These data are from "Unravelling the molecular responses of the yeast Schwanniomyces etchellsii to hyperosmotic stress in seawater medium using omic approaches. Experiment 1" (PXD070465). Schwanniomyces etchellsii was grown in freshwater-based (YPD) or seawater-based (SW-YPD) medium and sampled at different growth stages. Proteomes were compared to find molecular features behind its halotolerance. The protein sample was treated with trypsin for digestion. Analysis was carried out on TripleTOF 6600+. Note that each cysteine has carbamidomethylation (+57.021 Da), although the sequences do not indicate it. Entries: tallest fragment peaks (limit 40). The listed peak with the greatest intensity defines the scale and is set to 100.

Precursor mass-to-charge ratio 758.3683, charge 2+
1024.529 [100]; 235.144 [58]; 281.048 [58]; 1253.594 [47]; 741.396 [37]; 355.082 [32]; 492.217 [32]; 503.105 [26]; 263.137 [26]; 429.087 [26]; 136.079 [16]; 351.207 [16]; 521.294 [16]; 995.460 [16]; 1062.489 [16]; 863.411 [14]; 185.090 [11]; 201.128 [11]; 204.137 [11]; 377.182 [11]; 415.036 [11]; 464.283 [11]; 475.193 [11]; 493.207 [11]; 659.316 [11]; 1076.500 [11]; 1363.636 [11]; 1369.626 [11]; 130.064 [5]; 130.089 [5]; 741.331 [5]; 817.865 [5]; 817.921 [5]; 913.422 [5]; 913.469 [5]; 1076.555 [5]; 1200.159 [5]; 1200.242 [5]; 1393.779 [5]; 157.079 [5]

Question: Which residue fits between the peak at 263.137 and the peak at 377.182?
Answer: Here the gap is 114.045, a match for asparagine (N) with its residue mass of 114.043.

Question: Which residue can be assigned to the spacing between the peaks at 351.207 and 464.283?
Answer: The residue matching the gap of 113.076 is leucine or isoleucine (L/I), residue mass 113.084.

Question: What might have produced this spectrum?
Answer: YVNDPWGYGIGFK - 99%

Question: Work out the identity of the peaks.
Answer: a2 (235.144) | b2 (263.137) | y3 (351.207) | b3 (377.182) | y4 (464.283) | b4 (492.217) | y7 (741.396) | y9 (1024.529) | y11 (1253.594) | b12 (1369.626)

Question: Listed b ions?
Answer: b2, b3, b4 and b12.

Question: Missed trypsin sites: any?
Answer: There are none.